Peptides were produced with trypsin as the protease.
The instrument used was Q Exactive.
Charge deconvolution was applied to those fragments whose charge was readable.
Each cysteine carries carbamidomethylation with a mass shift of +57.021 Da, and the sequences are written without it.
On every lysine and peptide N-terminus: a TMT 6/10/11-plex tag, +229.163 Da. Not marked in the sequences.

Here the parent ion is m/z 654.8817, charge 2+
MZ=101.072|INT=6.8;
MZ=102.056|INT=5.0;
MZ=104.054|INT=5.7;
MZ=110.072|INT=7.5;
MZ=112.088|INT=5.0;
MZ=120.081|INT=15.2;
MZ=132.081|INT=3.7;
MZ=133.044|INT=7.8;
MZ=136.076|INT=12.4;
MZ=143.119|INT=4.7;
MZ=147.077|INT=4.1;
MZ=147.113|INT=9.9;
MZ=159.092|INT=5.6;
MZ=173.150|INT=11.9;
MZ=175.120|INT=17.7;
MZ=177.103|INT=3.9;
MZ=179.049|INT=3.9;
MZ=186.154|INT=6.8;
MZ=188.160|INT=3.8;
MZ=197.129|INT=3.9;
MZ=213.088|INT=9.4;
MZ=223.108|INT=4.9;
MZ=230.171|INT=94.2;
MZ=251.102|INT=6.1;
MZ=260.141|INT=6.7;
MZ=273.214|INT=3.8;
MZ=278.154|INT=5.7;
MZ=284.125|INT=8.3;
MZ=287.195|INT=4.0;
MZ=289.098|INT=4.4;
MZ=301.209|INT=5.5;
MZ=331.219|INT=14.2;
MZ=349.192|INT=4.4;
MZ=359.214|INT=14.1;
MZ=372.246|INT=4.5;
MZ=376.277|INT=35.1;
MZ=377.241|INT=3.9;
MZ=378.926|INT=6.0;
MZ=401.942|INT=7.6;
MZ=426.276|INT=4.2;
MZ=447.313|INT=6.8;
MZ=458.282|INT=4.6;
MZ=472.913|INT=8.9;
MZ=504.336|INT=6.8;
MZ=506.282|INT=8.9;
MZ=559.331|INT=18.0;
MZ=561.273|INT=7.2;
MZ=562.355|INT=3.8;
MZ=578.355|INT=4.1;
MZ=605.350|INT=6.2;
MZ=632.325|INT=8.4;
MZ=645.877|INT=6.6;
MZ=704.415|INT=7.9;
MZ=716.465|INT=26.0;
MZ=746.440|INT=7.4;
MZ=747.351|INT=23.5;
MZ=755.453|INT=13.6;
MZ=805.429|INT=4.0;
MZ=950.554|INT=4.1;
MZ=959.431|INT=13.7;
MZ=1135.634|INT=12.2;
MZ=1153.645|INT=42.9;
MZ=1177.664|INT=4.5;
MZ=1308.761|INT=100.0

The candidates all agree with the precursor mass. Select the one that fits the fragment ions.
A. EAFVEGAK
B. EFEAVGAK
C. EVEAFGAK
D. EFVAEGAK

Choose D, EFVAEGAK. Matched b and y ions by option: 6 for A, 7 for B, 7 for C and 9 for D.

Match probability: 99%
Peaks accounted for: 102.06 = E immonium | 120.08 = F immonium | 230.17 = whole tag | 331.22 = a1 | 359.21 = b1 | 376.28 = y1 | 447.31 = y2 | 504.34 = y3 | 506.28 = b2 | 605.35 = b3 | 645.88 = parent-H2O^2 | 704.42 = y5 | 805.43 = b5 | 950.55 = y7 | 1308.76 = parent